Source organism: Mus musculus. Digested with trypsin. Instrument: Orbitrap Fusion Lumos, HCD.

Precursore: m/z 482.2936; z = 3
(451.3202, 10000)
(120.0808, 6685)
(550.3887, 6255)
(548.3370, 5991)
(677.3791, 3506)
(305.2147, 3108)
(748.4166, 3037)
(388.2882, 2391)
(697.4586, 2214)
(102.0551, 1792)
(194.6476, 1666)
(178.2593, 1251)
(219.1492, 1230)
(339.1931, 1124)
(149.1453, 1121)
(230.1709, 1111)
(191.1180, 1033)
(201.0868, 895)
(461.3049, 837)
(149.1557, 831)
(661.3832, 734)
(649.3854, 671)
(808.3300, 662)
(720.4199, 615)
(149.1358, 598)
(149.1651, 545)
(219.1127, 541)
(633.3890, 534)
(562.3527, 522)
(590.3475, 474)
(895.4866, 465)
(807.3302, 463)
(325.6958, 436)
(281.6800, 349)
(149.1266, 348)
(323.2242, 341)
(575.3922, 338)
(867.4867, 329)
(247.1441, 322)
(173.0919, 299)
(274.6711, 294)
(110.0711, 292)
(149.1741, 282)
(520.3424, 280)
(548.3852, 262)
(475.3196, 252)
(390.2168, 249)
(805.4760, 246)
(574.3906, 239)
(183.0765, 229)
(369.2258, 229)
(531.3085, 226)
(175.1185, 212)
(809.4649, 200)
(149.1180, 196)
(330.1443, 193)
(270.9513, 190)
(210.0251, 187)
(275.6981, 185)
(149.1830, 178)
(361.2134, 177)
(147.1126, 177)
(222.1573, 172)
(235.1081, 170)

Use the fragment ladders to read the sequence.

Precursor neutral mass is 1443.859 Da (m/z 482.2936, charge state 3+).

Take water plus a proton (19.018) as the start and read the y series from the C-terminus:
y1 451.3202: +432.3024 = K(+304.21)
y2 550.3887: +99.0685 = V
y3 697.4586: +147.0699 = F
Interval from the last y ion to the full peptide (MH+): 747.41 = a gap that this step does not resolve

b-ion series, N-terminus onward, starting at 1.007 (a proton):
b2 548.3370: +547.3297 = a gap that may be D + K(+304.21) (this step gives no order)
b3 677.3791: +129.0421 = E
b4 748.4166: +71.0375 = A
b5 895.4866: +147.0700 = F
Last b ion to MH+ minus water: 531.37 = a gap that may be K(+304.21) + V (this step gives no order)

These singly charged ions give only part of the sequence: (547.3297 Da)EAFVK[+304.2071].

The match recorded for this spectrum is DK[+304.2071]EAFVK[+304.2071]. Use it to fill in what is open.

547.3297: DK[+304.2071], 547.329 by calculation
Whole peptide: calculated 1443.858 Da, measured 1443.859.

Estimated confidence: 90%
Assigned peaks:
102.0551,imm. E
120.0808,imm. F
173.0919,internal-EA-CO
183.0765,internal-EA-H2O
191.1180,internal-AF-CO
201.0868,internal-EA
219.1127,internal-AF
219.1492,internal-FV-CO
247.1441,internal-FV
274.6711,b2++
275.6981,y2++
305.2147,whole tag
339.1931,b3++
451.3202,y1
520.3424,a2
531.3085,b2-NH3
548.3370,b2
550.3887,y2
562.3527,internal-K[+304.2071]E
633.3890,internal-K[+304.2071]EA
649.3854,a3
677.3791,b3
697.4586,y3
720.4199,a4
748.4166,b4
867.4867,a5
895.4866,b5